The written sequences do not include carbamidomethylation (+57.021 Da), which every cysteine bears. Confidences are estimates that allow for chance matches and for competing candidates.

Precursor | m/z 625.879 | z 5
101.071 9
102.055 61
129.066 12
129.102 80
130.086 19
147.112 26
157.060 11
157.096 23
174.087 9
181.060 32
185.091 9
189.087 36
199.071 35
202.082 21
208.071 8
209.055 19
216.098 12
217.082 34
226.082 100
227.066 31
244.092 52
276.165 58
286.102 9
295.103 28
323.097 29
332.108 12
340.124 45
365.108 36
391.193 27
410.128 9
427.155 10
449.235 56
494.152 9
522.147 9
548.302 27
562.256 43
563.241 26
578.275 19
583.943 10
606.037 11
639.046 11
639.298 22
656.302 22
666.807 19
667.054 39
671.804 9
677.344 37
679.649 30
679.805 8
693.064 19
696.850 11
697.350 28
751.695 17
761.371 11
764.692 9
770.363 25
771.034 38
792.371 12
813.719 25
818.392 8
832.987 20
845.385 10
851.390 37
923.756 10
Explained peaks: Imm-Q 101.07 | a1 102.06 | y1-H2O 129.10 | y1-NH3 130.09 | y1 147.11 | a2 216.10 | b2-H2O 226.08 | b2-NH3 227.07 | b2 244.09 | int SED 332.11 | b3-H2O 340.12 | b4-H2O 427.16 | y4 449.24 | y5 548.30 | y15^3+ 583.94 | y6 677.34 | y18^3+ 679.65 | y12^2+ 696.85 | y13^2+ 761.37 | y21^3+ 770.36 | y7 792.37 | y14^2+ 818.39 | y23^3+ 851.39
Call: ENNSEDQGSKASENNENKKETDEVSNTK
Confidence: 90%
Modifications: none
Molecular formula: C121H197N39O58
Matched intensity: 45%
Backbone bonds with an ion: 13 of 27
Source protein: Protein PRRC2C (PRRC2C, Q9Y520)
Protein positions: 347-374
Species: Homo sapiens
Measured neutral mass: 3124.359 Da
Stretches of unproven order: E1-N2, N3-E5, D6-Q7, G8-K10, A11-E13, N17-T21, S25-T27

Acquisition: Species sampled: Homo sapiens. The sample: method: strong cation exchange fractionation; extract: strong cation exchange peptide fraction; fraction: SCX fraction 3. Proteolysis was carried out with trypsin. MS/MS fragmentation: HCD.